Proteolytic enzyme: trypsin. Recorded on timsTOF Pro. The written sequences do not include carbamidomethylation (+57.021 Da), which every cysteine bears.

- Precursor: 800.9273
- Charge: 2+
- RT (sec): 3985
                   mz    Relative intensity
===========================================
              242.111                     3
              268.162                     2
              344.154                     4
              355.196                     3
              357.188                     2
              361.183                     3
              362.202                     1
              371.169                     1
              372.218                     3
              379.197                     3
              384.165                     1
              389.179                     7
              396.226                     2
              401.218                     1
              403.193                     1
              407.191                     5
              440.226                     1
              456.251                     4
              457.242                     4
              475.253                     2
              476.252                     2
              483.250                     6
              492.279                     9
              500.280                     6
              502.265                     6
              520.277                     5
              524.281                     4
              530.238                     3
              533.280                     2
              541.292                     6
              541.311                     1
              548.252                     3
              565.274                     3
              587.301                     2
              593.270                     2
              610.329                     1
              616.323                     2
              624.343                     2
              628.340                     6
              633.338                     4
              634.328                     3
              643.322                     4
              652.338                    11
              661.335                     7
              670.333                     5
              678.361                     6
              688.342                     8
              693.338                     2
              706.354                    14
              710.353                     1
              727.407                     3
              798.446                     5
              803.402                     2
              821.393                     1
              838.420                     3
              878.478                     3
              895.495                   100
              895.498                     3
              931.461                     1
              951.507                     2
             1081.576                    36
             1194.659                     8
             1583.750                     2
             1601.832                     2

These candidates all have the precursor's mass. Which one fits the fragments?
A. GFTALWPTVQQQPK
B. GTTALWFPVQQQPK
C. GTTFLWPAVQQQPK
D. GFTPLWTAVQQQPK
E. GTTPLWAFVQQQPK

Result: C, GTTFLWPAVQQQPK.

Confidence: secure, 99%
Ion assignments:
b3-H2O: 242.111
y3-NH3: 355.196
a4: 379.197
b4-H2O: 389.179
internal PAVQ: 396.226
b4: 407.191
y4-NH3: 483.250
a5: 492.279
y4: 500.280
b5-H2O: 502.265
b5: 520.277
internal PAVQQ: 524.281
y9(2+): 541.292
y5: 628.340
internal PAVQQQ: 652.338
a6: 678.361
b6-H2O: 688.342
b6: 706.354
y6: 727.407
y7: 798.446
b7: 803.402
y8-NH3: 878.478
y8: 895.498
y9: 1081.576
y10: 1194.659